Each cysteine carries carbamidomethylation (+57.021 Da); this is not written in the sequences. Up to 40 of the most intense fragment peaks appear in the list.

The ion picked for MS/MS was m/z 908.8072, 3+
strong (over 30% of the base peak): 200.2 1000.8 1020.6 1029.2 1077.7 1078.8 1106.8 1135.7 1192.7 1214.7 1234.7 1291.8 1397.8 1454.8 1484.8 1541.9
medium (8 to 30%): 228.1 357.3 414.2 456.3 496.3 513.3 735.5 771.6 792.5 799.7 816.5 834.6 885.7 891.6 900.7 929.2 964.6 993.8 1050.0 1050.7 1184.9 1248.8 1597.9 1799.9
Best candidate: unknown
Neutral mass: 2723.400 Da

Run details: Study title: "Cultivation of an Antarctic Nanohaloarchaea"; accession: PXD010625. The sample: run type: fraction series; organism: Candidatus Nanohaloarchaeum antarcticus with Halorubrum lacusprofundi (enrichment co-culture); material: cells (whole cell protein extract); extract: SDS-PAGE gel slice, in-gel trypsin digest; fraction: gel slice below 52 kDa. The digestion used trypsin. MS/MS acquired on Orbitrap Fusion Lumos. Fragments were measured at unit resolution, so match them within 0.5 m/z.